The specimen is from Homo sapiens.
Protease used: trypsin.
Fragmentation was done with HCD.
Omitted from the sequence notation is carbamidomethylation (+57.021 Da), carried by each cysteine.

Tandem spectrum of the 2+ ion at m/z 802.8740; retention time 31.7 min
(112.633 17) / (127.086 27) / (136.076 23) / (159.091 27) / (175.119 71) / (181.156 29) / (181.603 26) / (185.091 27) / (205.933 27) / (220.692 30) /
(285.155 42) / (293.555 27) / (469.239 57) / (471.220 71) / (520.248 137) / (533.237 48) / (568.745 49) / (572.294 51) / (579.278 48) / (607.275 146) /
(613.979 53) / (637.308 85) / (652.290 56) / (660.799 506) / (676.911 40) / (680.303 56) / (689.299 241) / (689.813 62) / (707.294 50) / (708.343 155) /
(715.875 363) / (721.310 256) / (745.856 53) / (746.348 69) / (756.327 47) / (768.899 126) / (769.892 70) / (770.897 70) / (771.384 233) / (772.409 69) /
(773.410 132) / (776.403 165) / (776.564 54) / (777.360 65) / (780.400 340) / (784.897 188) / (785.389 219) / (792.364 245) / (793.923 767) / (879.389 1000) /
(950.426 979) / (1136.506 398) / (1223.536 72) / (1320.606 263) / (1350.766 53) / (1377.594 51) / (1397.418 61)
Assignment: GGLGPSWASANSGSGGSR, high, 99%
Elemental formula: C65H101N23O25; Calculated monoisotopic mass: 1603.7339 Da; Bond coverage: 12 of 17; Source protein: Protein virilizer homolog (VIRMA, Q69YN4); Organism: Homo sapiens; Residues the ladder does not order: G13-S17
What each peak is: 175.119 -> y1 +R; 520.248 -> y6; 607.275 -> y7 +S; 721.310 -> y8 +N; 792.364 -> y9 +A; 879.389 -> y10 +S; 950.426 -> y11 +A; 1136.506 -> y12 +W; 1223.536 -> y13 +S; 1320.606 -> y14 +P; 660.799 -> y14^2; 1377.594 -> y15 +G; 689.299 -> y15^2; 745.856 -> y16^2 +L; 285.155 -> b4; 469.239 -> b6 +PS; 652.290 -> y14-NH3^2; 680.303 -> y15-H2O^2; 637.308 -> b7-H2O; 708.343 -> b8-H2O; 185.091 -> PS internal; 159.091 -> imm. W